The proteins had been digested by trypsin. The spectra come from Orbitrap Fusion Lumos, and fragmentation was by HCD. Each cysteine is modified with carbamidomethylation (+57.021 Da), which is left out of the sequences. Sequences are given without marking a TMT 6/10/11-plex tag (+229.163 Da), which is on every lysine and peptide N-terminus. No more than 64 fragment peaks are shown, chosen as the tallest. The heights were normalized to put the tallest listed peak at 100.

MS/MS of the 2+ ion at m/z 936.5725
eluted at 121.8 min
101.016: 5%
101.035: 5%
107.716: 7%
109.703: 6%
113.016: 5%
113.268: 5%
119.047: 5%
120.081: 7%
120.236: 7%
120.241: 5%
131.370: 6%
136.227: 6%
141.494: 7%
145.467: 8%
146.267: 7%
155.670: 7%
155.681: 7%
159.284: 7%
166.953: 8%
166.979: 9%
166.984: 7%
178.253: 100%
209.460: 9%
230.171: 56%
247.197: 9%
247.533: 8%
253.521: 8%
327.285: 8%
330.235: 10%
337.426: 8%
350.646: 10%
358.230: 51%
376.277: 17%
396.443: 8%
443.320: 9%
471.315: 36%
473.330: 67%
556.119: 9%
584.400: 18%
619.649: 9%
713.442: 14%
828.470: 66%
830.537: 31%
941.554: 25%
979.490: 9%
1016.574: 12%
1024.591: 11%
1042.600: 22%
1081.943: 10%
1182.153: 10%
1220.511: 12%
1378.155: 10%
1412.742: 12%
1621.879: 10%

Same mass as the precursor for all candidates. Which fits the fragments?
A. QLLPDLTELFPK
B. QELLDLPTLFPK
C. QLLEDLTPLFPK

QLLEDLTPLFPK, labeled C.

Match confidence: confident, 99%
Peak labels:
- imm F, 120.081
- tag ion, 230.171
- a1, 330.235
- b1, 358.230
- y1, 376.277
- a2, 443.320
- b2, 471.315
- y2, 473.330
- b3, 584.400
- b4, 713.442
- b5, 828.470
- y5, 830.537
- b6, 941.554
- b7-H2O, 1024.591
- b7, 1042.600